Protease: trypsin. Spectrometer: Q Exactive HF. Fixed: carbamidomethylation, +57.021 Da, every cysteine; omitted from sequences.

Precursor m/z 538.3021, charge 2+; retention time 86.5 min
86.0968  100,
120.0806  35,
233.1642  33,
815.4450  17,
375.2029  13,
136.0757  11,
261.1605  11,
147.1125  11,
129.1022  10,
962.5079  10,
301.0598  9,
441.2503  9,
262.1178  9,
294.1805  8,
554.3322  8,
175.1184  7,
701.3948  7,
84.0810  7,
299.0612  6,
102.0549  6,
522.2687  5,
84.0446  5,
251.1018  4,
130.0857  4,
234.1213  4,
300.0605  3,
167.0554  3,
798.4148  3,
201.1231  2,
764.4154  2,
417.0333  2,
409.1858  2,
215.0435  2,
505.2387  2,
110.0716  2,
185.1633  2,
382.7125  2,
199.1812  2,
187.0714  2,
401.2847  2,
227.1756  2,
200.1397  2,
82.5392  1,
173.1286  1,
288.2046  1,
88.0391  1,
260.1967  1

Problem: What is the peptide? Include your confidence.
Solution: IFNFLFFK
Conf.: very strong

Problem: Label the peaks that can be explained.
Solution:
mz,ion
147.1125,y1 +K
294.1805,y2 +F
441.2503,y3 +F
554.3322,y4 +L
701.3948,y5 +F
815.4450,y6 +N
962.5079,y7 +F
261.1605,b2 +IF
375.2029,b3 +N
522.2687,b4 +F
129.1022,y1-18
130.0857,y1-17
798.4148,y6-17
505.2387,b4-17
764.4154,b6-18
233.1642,a2
234.1213,internal FN-28
262.1178,internal FN
409.1858,internal FNF
84.0810,imm. K-17
86.0968,imm. L/I
120.0806,imm. F